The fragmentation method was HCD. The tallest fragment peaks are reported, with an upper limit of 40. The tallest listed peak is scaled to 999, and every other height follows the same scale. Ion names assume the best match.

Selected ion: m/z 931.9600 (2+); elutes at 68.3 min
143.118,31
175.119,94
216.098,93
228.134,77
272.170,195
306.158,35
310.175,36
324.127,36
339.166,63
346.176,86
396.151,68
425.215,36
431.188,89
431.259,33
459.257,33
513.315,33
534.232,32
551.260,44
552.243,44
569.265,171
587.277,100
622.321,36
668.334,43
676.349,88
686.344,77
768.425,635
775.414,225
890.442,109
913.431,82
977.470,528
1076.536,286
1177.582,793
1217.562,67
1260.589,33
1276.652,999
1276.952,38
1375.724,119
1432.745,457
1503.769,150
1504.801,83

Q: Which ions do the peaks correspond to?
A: y1 175.119 | internal-SQ 216.098 | internal-VQ 228.134 | y2 306.158 | b5 431.188 | b7-H2O 569.265 | b7 587.277 | b8-H2O 668.334 | y5 676.349 | b8 686.344 | y6 775.414 | y7 890.442 | y8 977.470 | y9 1076.536 | y10 1177.582 | y11 1276.652 | y12 1375.724 | y13 1432.745 | y14 1503.769

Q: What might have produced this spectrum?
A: GSSQAGVVTVSDVQELMR
Match probability: 0.99
Also possible: nothing close

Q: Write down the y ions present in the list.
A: y1, y2, y5, y6, y7, y8, y9, y10, y11, y12, y13 and y14.

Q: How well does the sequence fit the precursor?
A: The expected m/z is 931.9675, making the error -8.0 ppm.

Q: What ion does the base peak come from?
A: At m/z 1276.652 the ion is y11, which denotes the last 11 residues (VTVSDVQELMR), charge 1+.